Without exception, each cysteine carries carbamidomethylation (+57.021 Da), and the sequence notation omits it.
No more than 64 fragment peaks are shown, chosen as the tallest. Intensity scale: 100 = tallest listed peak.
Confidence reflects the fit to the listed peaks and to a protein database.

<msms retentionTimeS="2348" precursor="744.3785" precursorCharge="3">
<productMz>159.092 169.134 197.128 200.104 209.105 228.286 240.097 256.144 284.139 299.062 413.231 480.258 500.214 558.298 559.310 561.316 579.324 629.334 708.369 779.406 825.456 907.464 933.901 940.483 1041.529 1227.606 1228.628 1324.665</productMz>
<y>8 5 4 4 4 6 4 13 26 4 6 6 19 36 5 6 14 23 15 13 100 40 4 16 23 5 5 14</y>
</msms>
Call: AHGLTVEAQPWTDPVAPSQAR (0.99)
Modifications: none; Formula: C98H151N29O31; Monoisotopic mass: 2230.1131 Da; Error: +0.3 ppm; Matched intensity: 93%; Bonds covered: 12 of 20; Protein match: ATP-grasp domain protein (CCNA_03848, A0A0H3CDC5); Taxon: Caulobacter vibrioides; Precursor neutral mass: 2230.114 Da; Residues whose order the peaks leave open: A1-H2, G3-T5, P14-V15, P17-R21
Annotation:
ion	m/z
Imm-W	159.092
int PV-CO	169.134
int PV	197.128
int AQ	200.104
b2	209.105
int PW-CO	256.144
int PW	284.139
y8²⁺	413.231
b5	480.258
int PWTD	500.214
y5	558.298
b6-H2O	561.316
b6	579.324
y6	629.334
b7	708.369
b8	779.406
y8	825.456
b9	907.464
y9	940.483
y10	1041.529
y11	1227.606
y12	1324.665

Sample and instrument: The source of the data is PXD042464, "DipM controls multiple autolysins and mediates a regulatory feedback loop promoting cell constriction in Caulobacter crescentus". Source species: Caulobacter vibrioides. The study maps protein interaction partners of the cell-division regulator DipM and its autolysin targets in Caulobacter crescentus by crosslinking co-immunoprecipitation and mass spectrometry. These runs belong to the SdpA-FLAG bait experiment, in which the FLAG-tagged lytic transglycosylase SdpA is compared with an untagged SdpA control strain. Conditions of this sample: strain: NA1000 derivative; material: cells; extract: anti-FLAG co-immunoprecipitation after formaldehyde crosslinking. Peptides were generated by digestion with trypsin. Instrument: Q Exactive Plus; fragmentation: HCD.